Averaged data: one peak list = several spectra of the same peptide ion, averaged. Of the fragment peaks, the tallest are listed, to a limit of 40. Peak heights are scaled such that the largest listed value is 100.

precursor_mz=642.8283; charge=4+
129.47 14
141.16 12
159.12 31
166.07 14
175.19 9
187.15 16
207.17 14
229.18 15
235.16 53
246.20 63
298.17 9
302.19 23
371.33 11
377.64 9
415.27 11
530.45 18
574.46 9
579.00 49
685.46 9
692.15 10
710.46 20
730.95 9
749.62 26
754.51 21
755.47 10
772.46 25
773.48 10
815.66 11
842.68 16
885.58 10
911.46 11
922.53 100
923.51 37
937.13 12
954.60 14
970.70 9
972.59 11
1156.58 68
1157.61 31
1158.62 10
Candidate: KLEWQSLSVDLLPHPDMFADAR
Probability: 99%
Molecular formula: C116H178N30O34S
Theoretical neutral mass: 2567.2842 Da
Explained intensity: 72%
Bond coverage: 13 of 21
Residues whose order the peaks leave open: K1-E3, W4-Q5, P15-D16, M17-D20
Identified fragments:
159.12,W immonium
175.19,y1
229.18,y2-NH3
246.20,y2
371.33,b3
415.27,y4-NH3
530.45,y9 2+
579.00,y10 2+
685.46,b5
692.15,y12 2+
710.46,y6
749.62,y13 2+
754.51,b6-H2O
772.46,b6
773.48,b6 isotope
842.68,y15 2+
885.58,b7
922.53,y8
923.51,y8 isotope
954.60,b8-H2O
972.59,b8
1156.58,y10
1157.61,y10 isotope

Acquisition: The specimen is from Zea mays. Peptide fragmentation: HCD. Fragment m/z values are accurate only to about 0.5.